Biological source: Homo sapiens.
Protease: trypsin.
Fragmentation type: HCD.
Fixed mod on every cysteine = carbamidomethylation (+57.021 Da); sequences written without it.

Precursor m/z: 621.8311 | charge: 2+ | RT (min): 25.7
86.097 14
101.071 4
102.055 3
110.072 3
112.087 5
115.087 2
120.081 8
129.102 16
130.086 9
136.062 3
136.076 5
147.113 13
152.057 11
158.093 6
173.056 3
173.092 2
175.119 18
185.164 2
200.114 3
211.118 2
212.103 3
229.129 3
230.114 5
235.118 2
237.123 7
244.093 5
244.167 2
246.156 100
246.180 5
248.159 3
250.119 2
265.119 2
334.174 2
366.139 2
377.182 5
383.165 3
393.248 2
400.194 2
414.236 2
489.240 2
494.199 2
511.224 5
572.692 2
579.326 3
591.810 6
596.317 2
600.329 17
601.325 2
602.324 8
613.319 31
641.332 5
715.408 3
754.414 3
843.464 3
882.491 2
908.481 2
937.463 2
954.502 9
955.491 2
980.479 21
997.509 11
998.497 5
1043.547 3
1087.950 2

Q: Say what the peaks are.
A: y2 at 246.156, precursor-NH3 2+ at 613.319, b8-NH3 at 980.479, y1 at 175.119, imm. L/I at 86.097, b8 at 997.509, y8-H2O at 954.502, y5 at 602.324, y1-NH3 at 158.093, internal QD at 244.093, b4-NH3 at 511.224, imm. R-NH3 at 112.087, b5 at 641.332, imm. Q at 101.071, y6 at 715.408, b3-NH3 at 383.165, b1 at 200.114, imm. E at 102.055, y2-NH3 at 229.129, y7 at 843.464, b6 at 754.414, y9 at 1043.547, b3 at 400.194, b7 at 882.491, y4 at 489.240, y8-NH3 at 955.491

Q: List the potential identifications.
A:
1. (+43.01)-RAEQLLQDAR (99%)

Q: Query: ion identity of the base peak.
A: m/z 246.156 is due to y2, that is, the last 2 residues (AR), charge 1+.

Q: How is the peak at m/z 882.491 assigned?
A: The peak at m/z 882.491 belongs to b7, i.e. the first 7 residues (RAEQLLQ), charge 1+.

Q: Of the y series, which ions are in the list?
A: y1, y2, y4, y5, y6, y7 and y9.